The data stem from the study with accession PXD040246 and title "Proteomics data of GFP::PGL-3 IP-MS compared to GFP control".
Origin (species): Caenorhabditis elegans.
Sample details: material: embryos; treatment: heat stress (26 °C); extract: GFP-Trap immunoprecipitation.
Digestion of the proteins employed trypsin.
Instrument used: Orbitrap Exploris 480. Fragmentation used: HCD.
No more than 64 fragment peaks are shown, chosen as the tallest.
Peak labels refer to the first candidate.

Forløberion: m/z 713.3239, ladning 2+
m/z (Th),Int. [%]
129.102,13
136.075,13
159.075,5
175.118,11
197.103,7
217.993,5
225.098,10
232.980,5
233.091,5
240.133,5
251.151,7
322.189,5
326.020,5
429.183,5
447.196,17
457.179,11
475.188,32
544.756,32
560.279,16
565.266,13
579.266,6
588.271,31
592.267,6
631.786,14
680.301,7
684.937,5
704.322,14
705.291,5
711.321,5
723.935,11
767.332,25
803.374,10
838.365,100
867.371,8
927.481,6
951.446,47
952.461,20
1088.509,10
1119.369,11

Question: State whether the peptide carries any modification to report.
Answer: No, none to report.

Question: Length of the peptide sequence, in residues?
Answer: It has 12 residues.

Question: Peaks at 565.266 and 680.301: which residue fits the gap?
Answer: The residue mass of aspartate (D) is 115.027, which matches the gap of 115.035.

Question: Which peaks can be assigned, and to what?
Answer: y7 (838.365), y8 (951.446), y9++ (544.756), b4 (475.188), b5 (588.271), y6 (767.332), a4 (447.196), a5 (560.279), prec-H2O++ (704.322), y11++ (631.786), y4 (565.266), imm. Y (136.075), b4-H2O (457.179), y1 (175.118), y9 (1088.509), int SH (225.098), int SH-CO (197.103), int HI (251.151), y5 (680.301), y10-H2O++ (579.266), y2 (322.189), b2-H2O (233.091), int AS (159.075)

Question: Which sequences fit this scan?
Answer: YSSHIASDENFR
Reliability: very strong, 99%

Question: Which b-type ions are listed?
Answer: b4 and b5.

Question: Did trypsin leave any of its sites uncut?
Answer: No.

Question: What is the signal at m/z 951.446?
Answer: m/z 951.446 is due to y8, that is, the last 8 residues (IASDENFR), charge 1+.